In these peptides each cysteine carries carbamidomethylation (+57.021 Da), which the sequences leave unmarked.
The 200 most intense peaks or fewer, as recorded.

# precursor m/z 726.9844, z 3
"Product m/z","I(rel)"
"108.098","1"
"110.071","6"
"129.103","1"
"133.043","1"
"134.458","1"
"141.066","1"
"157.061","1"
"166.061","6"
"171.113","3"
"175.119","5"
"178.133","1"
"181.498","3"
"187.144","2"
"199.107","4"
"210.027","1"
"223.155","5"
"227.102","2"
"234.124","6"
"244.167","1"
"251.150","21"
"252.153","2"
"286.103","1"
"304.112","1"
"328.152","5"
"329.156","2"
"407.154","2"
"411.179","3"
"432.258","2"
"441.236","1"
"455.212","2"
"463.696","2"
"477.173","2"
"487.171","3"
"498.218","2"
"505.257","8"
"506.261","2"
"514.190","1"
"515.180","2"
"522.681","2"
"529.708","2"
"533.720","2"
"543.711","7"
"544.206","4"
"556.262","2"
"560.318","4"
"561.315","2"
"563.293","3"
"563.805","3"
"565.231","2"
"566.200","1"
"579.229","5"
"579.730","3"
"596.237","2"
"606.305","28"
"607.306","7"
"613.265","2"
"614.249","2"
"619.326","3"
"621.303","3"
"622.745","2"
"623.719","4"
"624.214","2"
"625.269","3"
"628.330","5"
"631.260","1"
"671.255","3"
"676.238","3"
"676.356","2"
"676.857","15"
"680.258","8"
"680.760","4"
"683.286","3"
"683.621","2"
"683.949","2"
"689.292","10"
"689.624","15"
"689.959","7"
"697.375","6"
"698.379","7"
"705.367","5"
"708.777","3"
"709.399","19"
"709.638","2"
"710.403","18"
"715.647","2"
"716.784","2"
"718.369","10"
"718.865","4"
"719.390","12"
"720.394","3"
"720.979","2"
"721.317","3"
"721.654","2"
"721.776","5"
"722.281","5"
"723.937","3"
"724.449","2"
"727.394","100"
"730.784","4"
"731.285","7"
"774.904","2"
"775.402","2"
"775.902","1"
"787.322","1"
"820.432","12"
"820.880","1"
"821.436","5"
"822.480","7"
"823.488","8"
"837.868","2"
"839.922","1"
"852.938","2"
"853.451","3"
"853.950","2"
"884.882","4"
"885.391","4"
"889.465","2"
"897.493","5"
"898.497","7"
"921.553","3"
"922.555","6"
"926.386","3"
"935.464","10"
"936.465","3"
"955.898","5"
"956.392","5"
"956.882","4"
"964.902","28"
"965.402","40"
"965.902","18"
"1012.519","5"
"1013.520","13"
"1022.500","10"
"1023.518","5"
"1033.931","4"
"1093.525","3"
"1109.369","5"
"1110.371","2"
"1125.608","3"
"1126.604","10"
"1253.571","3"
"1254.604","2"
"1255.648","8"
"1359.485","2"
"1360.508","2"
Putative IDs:
* LHCERDDCASDTITGCIR (99%)
Precursor mass error: +2.8 ppm
Explained intensity: 44%
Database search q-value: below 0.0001
Protein: Transmembrane protein (TGME49_225330, S8G5S4)
Protein positions: 563-580
Taxon: Toxoplasma gondii
Precursor neutral mass: 2177.931 Da
Stretches of unproven order: E4-D7, G15-I17
Peaks accounted for: {"175.119": "y1", "505.257": "y4", "606.305": "y5", "719.390": "y6", "820.432": "y7", "935.464": "y8", "1022.500": "y9", "1093.525": "y10", "1253.571": "y11", "884.882": "y15^2", "964.902": "y16^2", "689.292": "y17^3", "251.150": "b2", "411.179": "b3", "926.386": "b7", "463.696": "b7^2", "543.711": "b8^2", "579.229": "b9^2", "622.745": "b10^2", "680.258": "b11^2", "730.784": "b12^2", "787.322": "b13^2", "955.898": "y16-H2O^2", "671.255": "b11-H2O^2", "721.776": "b12-H2O^2", "223.155": "a2", "720.979": "precursor-H2O^3", "721.317": "precursor-NH3^3", "110.071": "imm(H)", "133.043": "imm(C(cam))", "252.153": "b2 13C", "506.261": "y4 13C", "579.730": "b9^2 13C", "607.306": "y5 13C", "680.760": "b11^2 13C", "689.624": "y17^3 13C", "689.959": "y17^3 13C2", "720.394": "y6 13C", "721.654": "precursor-NH3^3 13C", "722.281": "b12-H2O^2 13C", "731.285": "b12^2 13C", "821.436": "y7 13C", "885.391": "y15^2 13C", "936.465": "y8 13C", "956.392": "y16-H2O^2 13C", "965.402": "y16^2 13C", "965.902": "y16^2 13C2"}
Probable co-eluting peptide: TPELDSIHQGTVR [z=2] - b2 199.107, b3 328.152, y4 432.258, b4 441.236, b5 556.262, y5 560.318, y6 697.375, y8 897.493, y9 1012.519, y10 1125.608

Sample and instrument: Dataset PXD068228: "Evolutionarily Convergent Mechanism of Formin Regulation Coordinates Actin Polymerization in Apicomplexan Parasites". Material from Toxoplasma gondii ME49 was analysed. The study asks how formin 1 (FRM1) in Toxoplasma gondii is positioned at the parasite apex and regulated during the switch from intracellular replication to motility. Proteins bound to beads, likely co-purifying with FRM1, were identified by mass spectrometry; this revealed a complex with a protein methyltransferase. The sample: strain: ME49; extract: in-gel tryptic digest. Proteins were cut into peptides with trypsin. The spectra were recorded on Orbitrap Eclipse.